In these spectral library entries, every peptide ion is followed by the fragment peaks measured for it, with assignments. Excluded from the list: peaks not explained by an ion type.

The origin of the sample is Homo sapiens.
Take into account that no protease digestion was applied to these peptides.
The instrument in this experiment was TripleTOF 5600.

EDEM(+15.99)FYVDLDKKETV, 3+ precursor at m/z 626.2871
* 136.08: 58 imm Y
* 217.09: 25 a2+
* 219.14: 22 y2+
* 245.08: 22 b2+
* 344.15: 19 internal-DLD
* 356.11: 36 b3-H2O+
* 476.27: 25 y4+
* 501.27: 18 internal-DKKE
* 503.14: 24 b4-H2O+
* 523.79: 28 y9++
* 947.51: 39 y8+
* 1046.58: 36 y9+
* 1209.63: 81 y10+
* 1356.70: 100 y11+
Reliability: 99%

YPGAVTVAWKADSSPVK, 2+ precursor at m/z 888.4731
* 318.14: 55 b3+
* 343.23: 40 y3+
* 389.19: 64 b4+
* 460.25: 29 a5+
* 488.24: 40 b5+
* 517.29: 32 y5+
* 632.31: 37 y6+
* 806.93: 35 y16++
* 831.46: 62 y8+
* 1017.53: 70 y9+
* 1088.57: 100 y10+
* 1187.63: 39 y11+
* 1288.68: 70 y12+
* 1387.75: 40 y13+
* 1612.88: 46 y16+
Reliability: 99%

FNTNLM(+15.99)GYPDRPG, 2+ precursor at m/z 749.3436
* 120.08: 33 imm F
* 262.12: 30 b2+
* 329.20: 43 y3+
* 369.19: 18 internal-PDR
* 444.23: 8 y4+
* 477.21: 7 b4+
* 541.28: 100 y5+
* 590.30: 12 b5+
* 618.79: 7 y11++
* 704.34: 13 y6+
* 761.36: 44 y7+
* 908.40: 34 y8+
* 957.49: 18 y9-CH4SO+
* 1021.47: 20 y9+
* 1071.52: 13 y10-CH4SO+
* 1135.50: 11 y10+
* 1236.57: 11 y11+
* 1297.61: 11 a11+
* 1325.61: 7 b11+
Reliability: 99%

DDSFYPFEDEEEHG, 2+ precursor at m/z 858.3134
* 136.08: 11 imm Y
* 213.10: 10 y2+
* 231.06: 16 b2+
* 300.09: 38 b3-H2O+
* 318.10: 19 b3+
* 374.17: 9 internal-PFE
* 465.17: 8 b4+
* 600.22: 10 y5+
* 618.24: 7 internal-PFEDE
* 715.25: 10 y6+
* 826.30: 7 y7-H2O+
* 991.36: 7 y8+
* 1088.42: 100 y9+
* 1251.47: 18 y10+
Reliability: 90%